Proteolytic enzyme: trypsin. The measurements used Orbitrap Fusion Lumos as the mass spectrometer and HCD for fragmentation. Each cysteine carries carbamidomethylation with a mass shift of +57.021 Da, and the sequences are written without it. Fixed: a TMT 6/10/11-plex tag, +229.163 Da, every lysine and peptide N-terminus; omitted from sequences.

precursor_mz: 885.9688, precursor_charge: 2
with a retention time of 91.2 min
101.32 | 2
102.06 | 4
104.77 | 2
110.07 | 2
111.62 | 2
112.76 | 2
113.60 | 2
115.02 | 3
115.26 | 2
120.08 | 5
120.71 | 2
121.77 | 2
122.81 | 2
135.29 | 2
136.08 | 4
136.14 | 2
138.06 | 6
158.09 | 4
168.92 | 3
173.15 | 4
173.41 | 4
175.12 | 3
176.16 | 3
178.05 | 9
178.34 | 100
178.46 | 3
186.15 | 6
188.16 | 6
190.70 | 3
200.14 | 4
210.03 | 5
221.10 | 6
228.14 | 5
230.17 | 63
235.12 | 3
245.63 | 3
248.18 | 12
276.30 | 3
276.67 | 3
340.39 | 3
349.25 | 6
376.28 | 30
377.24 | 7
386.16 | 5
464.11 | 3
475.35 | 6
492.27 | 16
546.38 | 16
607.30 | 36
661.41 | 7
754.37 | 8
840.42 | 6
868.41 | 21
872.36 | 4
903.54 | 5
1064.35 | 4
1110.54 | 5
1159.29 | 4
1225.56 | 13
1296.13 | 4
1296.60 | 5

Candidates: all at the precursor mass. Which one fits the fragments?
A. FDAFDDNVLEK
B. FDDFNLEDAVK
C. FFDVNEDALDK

Answer: B
b and y ions with a match: 3 for A, 13 for B and 2 for C.

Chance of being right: 99%
Peak annotations:
Imm-E 102.06
Imm-F 120.08
tag ion 230.17
a1 349.25
y1 376.28
b1 377.24
y2 475.35
b2 492.27
y3 546.38
b3 607.30
y4 661.41
b4 754.37
a5 840.42
b5 868.41
y6 903.54
b7 1110.54
b8 1225.56
b9 1296.60